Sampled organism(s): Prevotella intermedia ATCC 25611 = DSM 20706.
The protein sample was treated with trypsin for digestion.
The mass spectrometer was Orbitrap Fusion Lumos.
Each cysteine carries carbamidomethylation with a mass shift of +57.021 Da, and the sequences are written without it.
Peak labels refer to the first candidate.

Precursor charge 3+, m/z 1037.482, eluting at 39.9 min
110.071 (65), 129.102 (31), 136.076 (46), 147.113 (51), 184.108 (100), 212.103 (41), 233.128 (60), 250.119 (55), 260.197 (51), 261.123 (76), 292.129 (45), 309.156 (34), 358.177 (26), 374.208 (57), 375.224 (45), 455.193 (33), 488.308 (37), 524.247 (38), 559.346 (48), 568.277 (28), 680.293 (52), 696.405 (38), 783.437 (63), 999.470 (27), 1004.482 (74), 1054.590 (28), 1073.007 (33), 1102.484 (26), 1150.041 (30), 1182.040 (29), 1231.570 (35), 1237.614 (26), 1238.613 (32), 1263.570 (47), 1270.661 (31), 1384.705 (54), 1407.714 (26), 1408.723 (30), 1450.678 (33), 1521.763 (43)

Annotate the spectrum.
147.113 = y1 | 260.197 = y2 | 375.224 = y3 | 488.308 = y4 | 559.346 = y5 | 696.405 = y6 | 783.437 = y7 | 1054.590 = y10 | 1270.661 = y12 | 1384.705 = y13 | 1521.763 = y14 | 1073.007 = y19^2 | 1182.040 = y21^2 | 1263.570 = y22^2 | 999.470 = y26^3 | 212.103 = b2 | 309.156 = b3 | 129.102 = y1-18 | 1150.041 = y21-64^2 | 1231.570 = y22-64^2 | 292.129 = b3-17 | 455.193 = b4-17 | 568.277 = b5-17 | 184.108 = a2 | 233.128 = internal PY-28 | 261.123 = internal PY | 358.177 = internal PPY | 374.208 = internal PYL | 110.071 = imm H | 136.076 = imm Y

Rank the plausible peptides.
- NPPYLYAM[Oxidation]SYNQMHNSEATVSHALDIK	95%